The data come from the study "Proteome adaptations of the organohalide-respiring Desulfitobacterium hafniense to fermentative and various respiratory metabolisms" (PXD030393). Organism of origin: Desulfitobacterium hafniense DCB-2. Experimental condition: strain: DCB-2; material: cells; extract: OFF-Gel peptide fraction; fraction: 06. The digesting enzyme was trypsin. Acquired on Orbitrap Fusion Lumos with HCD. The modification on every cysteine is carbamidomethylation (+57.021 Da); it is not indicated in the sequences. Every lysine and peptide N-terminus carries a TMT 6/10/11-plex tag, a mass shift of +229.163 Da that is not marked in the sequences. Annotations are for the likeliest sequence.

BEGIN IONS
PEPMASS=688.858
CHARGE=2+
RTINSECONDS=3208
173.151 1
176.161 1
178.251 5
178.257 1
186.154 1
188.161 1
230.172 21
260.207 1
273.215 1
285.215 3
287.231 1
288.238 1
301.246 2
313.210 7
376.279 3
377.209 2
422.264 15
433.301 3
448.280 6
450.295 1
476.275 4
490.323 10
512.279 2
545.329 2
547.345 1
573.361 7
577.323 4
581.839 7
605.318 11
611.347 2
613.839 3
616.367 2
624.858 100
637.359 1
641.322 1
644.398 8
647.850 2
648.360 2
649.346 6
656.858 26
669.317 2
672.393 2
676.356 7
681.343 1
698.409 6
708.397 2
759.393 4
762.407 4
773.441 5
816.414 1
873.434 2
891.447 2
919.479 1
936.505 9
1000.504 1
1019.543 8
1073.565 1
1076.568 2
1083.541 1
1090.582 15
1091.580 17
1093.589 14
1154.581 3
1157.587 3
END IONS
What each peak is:
y1	376.28
y2	433.30
y3	490.32
y4	637.36
y5	708.40
y7	1000.50
b1	377.21
b3	669.32
y4-CH4SO	573.36
y5-CH4SO	644.40
y6-CH4SO	773.44
y7-CH4SO	936.51
b2-CH4SO	476.28
b3-CH4SO	605.32
b4-CH4SO	676.36
a2	512.28
a3	641.32
precursor-CH4SO 2+	656.86
tag ion	230.17
Possible peptides:
#1 M(+15.99)YEAM(+15.99)GGK | probable, 90%
Molecular formula: C53[13C]8H99N11[15N]2O18S2
Share of listed intensity explained: 32%
Bond coverage: 6 of 7
Residues the ladder does not order: Y2-E3